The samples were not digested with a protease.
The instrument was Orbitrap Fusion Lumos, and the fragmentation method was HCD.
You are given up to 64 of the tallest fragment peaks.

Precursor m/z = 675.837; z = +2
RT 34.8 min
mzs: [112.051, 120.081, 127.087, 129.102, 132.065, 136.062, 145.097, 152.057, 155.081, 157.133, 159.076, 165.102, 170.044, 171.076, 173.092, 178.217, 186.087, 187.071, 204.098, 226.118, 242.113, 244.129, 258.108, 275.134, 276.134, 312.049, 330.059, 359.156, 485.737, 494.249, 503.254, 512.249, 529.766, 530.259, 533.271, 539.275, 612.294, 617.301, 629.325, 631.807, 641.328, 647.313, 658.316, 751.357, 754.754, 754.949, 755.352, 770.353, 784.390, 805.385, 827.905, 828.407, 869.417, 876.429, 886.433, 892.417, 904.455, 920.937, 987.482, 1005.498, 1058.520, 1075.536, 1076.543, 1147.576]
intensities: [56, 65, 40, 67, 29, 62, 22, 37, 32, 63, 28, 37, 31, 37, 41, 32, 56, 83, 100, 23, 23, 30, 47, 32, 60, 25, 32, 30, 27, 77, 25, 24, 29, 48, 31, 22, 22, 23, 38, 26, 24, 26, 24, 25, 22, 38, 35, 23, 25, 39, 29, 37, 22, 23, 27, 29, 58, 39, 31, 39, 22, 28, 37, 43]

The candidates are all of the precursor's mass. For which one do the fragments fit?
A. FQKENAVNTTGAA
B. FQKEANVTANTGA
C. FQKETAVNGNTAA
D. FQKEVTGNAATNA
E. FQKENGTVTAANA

E

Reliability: 99%
Interpreted peaks:
120.081	immonium F
145.097	int(TA-CO)
155.081	int(TA-H2O)
159.076	int(GT)
173.092	int(TA)
186.087	y2-H2O+
187.071	y2-NH3+
204.098	y2+
226.118	int(TAA-H2O)
244.129	int(TAA)
258.108	y3-NH3+
275.134	y3+
276.134	b2+
494.249	b9-H2O++
503.254	b9++
529.766	b10-H2O++
530.259	b10-NH3++
533.271	b4+
629.325	y7-H2O+
647.313	b5+
805.385	b7+
886.433	b8-H2O+
904.455	b8+
987.482	b9-H2O+
1005.498	b9+
1058.520	b10-H2O+
1075.536	y11+
1076.543	b10+
1147.576	b11+